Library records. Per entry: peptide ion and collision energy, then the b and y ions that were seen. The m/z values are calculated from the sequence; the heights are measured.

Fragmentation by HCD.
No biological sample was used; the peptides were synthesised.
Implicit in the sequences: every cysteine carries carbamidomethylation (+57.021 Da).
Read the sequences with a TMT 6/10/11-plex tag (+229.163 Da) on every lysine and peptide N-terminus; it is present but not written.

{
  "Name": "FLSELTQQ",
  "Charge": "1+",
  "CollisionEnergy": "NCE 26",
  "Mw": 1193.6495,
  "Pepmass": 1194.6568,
  "mz": [275.135,377.239,490.323,577.355,706.397,818.425,819.481,920.529,1048.588],
  "intensity": [2,15,29,19,69,4,100,92,87],
  "assignment": ["y(2)","b(1)","b(2)","b(3)","b(4)","y(7)","b(5)","b(6)","b(7)"]
}

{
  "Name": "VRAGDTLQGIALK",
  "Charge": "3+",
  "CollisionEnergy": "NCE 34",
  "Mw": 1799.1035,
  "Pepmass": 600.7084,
  "mz": [243.174,245.184,280.702,307.203,329.239,364.716,376.276,415.240,429.784,471.782,489.360,535.811,560.397,564.322,594.363,620.864,656.383,673.481,712.925,728.425,730.502,736.443,829.473,858.561,942.557,971.645,1070.616,1072.693,1127.637,1240.721,1311.758],
  "intensity": [1,1,1,1,2,72,53,17,2,19,52,73,100,92,2,58,41,12,7,7,39,1,4,7,8,1,3,7,9,1,1],
  "assignment": ["b(2)^2","y(2)^2","y(3)^2","b(4)^2","b(1)","b(5)^2","y(1)","b(6)^2","y(6)^2","b(7)^2","y(2)","b(8)^2","y(3)","b(9)^2","y(9)^2","b(10)^2","b(11)^2","y(4)","b(12)^2","b(5)","y(5)","y(12)^2","b(6)","y(6)","b(7)","y(7)","b(8)","y(8)","b(9)","b(10)","b(11)"]
}

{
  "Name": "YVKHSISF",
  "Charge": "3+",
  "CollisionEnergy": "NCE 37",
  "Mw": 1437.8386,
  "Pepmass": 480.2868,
  "mz": [166.086,253.118,366.202,393.234,425.284,492.302,493.813,537.329,593.871,849.560],
  "intensity": [14,9,5,7,100,5,40,31,2,1],
  "assignment": ["y(1)","y(2)","y(3)","b(1)","b(3)^2","b(2)","b(4)^2","b(5)^2","b(6)^2","b(3)"]
}

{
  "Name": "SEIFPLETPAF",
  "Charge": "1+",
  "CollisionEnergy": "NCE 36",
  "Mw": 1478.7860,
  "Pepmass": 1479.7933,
  "mz": [237.123,317.202,334.176,435.224,446.245,559.329,706.397,803.450,916.534,1045.577,1146.624],
  "intensity": [1,11,6,2,100,77,61,11,11,11,2],
  "assignment": ["y(2)","b(1)","y(3)","y(4)","b(2)","b(3)","b(4)","b(5)","b(6)","b(7)","b(8)"]
}

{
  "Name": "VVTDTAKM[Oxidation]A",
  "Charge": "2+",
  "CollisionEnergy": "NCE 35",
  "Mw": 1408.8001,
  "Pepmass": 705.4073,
  "mz": [329.239,428.307,529.355,587.366,594.348,644.382,660.883,665.385,745.429,766.433,816.466,881.460,982.508,1081.576],
  "intensity": [100,45,14,35,5,51,6,5,11,8,12,3,6,6],
  "assignment": ["b(1)","b(2)","b(3)","b(7)^2","y(3)","b(4)","b(8)^2","y(4)","b(5)","y(5)","b(6)","y(6)","y(7)","y(8)"]
}

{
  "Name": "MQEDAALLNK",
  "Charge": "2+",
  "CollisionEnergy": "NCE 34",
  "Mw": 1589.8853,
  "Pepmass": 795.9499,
  "mz": [361.211,376.276,489.269,490.319,603.403,618.312,716.487,733.339,804.376,858.561,875.413,973.588,988.497,1101.581,1102.631,1215.624,1230.689],
  "intensity": [47,43,36,60,49,27,36,100,35,72,57,24,53,29,25,17,21],
  "assignment": ["b(1)","y(1)","b(2)","y(2)","y(3)","b(3)","y(4)","b(4)","b(5)","y(6)","b(6)","y(7)","b(7)","b(8)","y(8)","b(9)","y(9)"]
}

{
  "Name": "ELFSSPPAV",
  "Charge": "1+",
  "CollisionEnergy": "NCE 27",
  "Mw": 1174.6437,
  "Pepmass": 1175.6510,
  "mz": [286.176,359.213,383.229,470.261,472.297,619.365,706.397,793.429,817.445,890.482,1058.572],
  "intensity": [3,7,53,2,12,22,31,100,1,3,10],
  "assignment": ["y(3)","b(1)","y(4)","y(5)","b(2)","b(3)","b(4)","b(5)","y(8)","b(6)","b(8)"]
}